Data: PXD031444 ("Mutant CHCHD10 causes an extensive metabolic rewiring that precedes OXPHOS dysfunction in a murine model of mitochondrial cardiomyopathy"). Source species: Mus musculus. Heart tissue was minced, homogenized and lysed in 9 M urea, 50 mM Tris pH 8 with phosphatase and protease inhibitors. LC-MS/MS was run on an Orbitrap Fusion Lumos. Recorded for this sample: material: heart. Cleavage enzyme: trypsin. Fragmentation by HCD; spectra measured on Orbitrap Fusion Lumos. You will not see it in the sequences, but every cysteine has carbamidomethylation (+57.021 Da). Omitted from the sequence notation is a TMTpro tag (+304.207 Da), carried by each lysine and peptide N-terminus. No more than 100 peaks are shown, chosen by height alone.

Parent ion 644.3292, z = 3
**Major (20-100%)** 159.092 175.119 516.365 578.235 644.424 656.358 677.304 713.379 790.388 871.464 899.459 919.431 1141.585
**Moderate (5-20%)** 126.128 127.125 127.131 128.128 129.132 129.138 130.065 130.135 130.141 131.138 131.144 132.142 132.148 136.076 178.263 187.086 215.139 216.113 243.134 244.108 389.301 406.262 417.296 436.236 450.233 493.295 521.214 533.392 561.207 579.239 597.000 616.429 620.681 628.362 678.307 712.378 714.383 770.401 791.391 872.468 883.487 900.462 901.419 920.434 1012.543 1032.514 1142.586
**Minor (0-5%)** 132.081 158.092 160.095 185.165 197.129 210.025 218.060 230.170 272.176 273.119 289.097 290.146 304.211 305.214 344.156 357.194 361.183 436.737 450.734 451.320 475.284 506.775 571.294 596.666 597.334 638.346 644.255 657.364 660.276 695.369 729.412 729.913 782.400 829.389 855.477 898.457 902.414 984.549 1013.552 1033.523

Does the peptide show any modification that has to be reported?
No modification to report.

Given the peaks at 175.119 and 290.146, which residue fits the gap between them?
A gap of 115.027 fits aspartate (D), residue mass 115.027.

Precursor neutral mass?
1929.966 Da, the result of (m/z minus 1.00728) times 3.

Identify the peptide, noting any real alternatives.
TSYGWIEIVGCADR
How sure: 99%
Could also be: n/a

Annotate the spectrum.
* 175.12 = y1
* 290.15 = y2
* 361.18 = y3
* 521.21 = y4
* 578.24 = y5
* 677.30 = y6
* 790.39 = y7
* 919.43 = y8
* 1032.51 = y9
* 406.26 = b1
* 493.30 = b2
* 656.36 = b3
* 713.38 = b4
* 899.46 = b5
* 1012.54 = b6
* 1141.59 = b7
* 158.09 = y1-NH3
* 273.12 = y2-NH3
* 344.16 = y3-NH3
* 561.21 = y5-NH3
* 660.28 = y6-NH3
* 901.42 = y8-H2O
* 475.28 = b2-H2O
* 638.35 = b3-H2O
* 695.37 = b4-H2O
* 628.36 = a3
* 871.46 = a5
* 984.55 = a6
* 215.14 = internal IE-CO
* 216.11 = internal GW-CO
* 218.06 = internal GC
* 243.13 = internal IE
* 244.11 = internal GW
* 289.10 = internal GCA
* 357.19 = internal GWI
* 136.08 = imm. Y
* 159.09 = imm. W
* 305.21 = tag ion
* 126.13 = reporter
* 127.13 = reporter
* 127.13 = reporter
* 128.13 = reporter
* 129.13 = reporter
* 129.14 = reporter
* 130.14 = reporter
* 130.14 = reporter
* 131.14 = reporter
* 131.14 = reporter
* 132.14 = reporter
* 132.15 = reporter
* 160.10 = imm. W+i
* 579.24 = y5+i
* 657.36 = b3+i
* 678.31 = y6+i
* 714.38 = b4+i
* 791.39 = y7+i
* 872.47 = a5+i
* 900.46 = b5+i
* 902.41 = y8-H2O+i
* 920.43 = y8+i
* 1013.55 = b6+i
* 1033.52 = y9+i
* 1142.59 = b7+i

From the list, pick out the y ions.
y1, y2, y3, y4, y5, y6, y7, y8 and y9.

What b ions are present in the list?
b1, b2, b3, b4, b5, b6 and b7.

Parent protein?
Glycine--tRNA ligase (Gars1, Q9CZD3), residues 441 to 454.

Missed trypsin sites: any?
Zero missed sites.